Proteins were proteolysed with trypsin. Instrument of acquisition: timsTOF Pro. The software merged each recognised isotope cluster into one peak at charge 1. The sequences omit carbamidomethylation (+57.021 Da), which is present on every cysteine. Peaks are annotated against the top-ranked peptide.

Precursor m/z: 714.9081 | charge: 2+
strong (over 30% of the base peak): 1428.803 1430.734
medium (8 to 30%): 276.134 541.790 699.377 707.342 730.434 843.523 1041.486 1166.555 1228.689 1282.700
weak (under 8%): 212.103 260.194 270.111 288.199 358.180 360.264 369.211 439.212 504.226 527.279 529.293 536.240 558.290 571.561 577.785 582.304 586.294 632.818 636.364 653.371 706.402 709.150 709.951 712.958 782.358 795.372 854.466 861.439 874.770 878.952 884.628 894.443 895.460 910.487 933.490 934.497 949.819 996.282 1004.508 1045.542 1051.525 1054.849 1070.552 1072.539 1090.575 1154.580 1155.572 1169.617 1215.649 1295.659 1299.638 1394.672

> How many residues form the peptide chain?
It contains 12 residues.

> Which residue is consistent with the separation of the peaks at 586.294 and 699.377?
Difference 113.083, in line with leucine or isoleucine (L/I) (residue mass 113.084).

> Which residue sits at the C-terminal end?
Residue: lysine (K).

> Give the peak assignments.
y2 +LK (260.194); y6 (730.434); y7 +L (843.523); y10 +TFH (1228.689); b5 (586.294); b6 +L (699.377); b8 +PH (933.490); b9 +H (1070.552); b10 +V (1169.617); b11 +L (1282.700); p-NH3^2 (706.402); p (1428.803)

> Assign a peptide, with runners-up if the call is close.
TVTFHLPHHVLK (prob. 99%)

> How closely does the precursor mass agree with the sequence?
m/z calculated: 714.9092. Resulting error: -1.5 ppm.

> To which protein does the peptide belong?
Dual E2 ubiquitin-conjugating enzyme/E3 ubiquitin-protein ligase BIRC6 (Birc6, O88738), residues 221 to 232.

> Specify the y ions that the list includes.
y2, y6, y7 and y10.

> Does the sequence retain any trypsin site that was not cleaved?
Count: 0.